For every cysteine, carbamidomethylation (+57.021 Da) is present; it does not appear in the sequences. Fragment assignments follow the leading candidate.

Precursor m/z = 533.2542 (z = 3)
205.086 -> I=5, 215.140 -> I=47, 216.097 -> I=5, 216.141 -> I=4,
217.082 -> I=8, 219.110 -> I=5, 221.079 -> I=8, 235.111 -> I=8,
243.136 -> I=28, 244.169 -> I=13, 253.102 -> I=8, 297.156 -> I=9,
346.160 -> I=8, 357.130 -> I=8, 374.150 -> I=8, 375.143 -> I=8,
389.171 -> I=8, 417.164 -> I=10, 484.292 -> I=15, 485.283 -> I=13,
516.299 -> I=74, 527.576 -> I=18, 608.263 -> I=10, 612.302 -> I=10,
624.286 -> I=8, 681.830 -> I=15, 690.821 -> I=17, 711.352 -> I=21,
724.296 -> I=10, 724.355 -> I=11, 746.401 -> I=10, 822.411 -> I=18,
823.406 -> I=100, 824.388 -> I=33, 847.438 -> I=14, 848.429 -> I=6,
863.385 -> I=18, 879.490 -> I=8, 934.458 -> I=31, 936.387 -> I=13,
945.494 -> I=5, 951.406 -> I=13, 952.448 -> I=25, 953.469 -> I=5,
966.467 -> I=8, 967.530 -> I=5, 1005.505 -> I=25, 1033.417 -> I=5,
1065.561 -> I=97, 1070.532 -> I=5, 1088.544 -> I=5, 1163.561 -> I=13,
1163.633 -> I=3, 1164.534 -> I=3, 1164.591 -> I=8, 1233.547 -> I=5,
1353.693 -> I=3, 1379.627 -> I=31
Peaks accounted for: y4 484.292, y7 847.438, y8 934.458, y9 1005.505, y11 1163.561, y13 1379.627, b2 219.110, y10-H2O 1088.544, prec-NH3^3+ 527.576
Plausible peptides:
1. AFSEGTASTFDHSLK, probability 0.90
Chemical formula: C70H104N18O25; Error: -0.8 ppm; Intensity explained: 17%; Backbone bonds with an ion: 6 of 14; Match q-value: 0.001; Neutral mass: 1596.741 Da; Order not shown by the fragments: A1-F2, S3-E4, G5-T6, T9-D11, H12-K15

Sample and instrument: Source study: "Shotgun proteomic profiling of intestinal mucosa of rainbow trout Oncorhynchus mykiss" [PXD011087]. Sample organism: Oncorhynchus mykiss. Conditions of this sample: material: posterior intestinal mucosa; treatment: Yersinia ruckeri biotype 2 (A7959-11) bath exposure; time: 3 days post exposure; extract: FASP tryptic digest. Protease for the digest: trypsin. The instrument in this experiment was TripleTOF 5600.